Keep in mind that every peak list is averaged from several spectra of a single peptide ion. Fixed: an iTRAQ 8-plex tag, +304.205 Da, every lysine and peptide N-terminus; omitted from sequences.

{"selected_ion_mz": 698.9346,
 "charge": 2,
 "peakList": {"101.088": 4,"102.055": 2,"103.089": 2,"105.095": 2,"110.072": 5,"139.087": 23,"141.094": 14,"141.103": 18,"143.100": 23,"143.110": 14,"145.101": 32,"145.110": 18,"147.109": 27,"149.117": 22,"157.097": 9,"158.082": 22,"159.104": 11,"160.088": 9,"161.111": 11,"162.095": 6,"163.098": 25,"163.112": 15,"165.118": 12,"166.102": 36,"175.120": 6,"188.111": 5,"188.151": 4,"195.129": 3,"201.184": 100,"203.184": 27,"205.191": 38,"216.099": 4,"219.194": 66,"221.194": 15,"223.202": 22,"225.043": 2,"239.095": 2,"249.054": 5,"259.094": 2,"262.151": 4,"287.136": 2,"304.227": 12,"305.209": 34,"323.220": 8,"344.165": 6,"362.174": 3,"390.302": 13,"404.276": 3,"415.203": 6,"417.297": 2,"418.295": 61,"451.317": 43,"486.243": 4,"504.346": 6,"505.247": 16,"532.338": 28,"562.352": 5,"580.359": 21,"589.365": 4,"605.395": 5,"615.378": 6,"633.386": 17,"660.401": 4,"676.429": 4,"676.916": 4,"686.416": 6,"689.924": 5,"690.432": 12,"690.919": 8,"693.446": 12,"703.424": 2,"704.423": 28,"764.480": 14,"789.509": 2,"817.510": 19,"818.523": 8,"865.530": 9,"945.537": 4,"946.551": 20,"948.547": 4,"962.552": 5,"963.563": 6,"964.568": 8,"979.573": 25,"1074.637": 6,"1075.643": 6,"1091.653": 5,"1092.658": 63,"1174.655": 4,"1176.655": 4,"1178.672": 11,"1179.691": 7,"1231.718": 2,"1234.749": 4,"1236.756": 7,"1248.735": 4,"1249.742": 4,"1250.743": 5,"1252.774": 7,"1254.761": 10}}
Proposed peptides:
1) LNTALEK (prob. 70%)
2) INTALEK (prob. 25%)
Annotation (best match): 451.317 is y1, 580.359 is y2, 693.446 is y3, 764.480 is y4, 865.530 is y5, 979.573 is y6, 418.295 is b1, 532.338 is b2, 633.386 is b3, 704.423 is b4, 817.510 is b5, 946.551 is b6, 562.352 is y2-H2O, 962.552 is y6-NH3, 615.378 is b3-H2O, 686.416 is b4-H2O, 390.302 is a1, 504.346 is a2, 605.395 is a3, 676.429 is a4, 789.509 is a5, 689.924 is precursor-H2O^2+, 287.136 is NTA internal, 102.055 is imm(E), 305.209 is intact tag, 818.523 is b5 iso1

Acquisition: The analysed material came from Escherichia coli. Frag. method: HCD.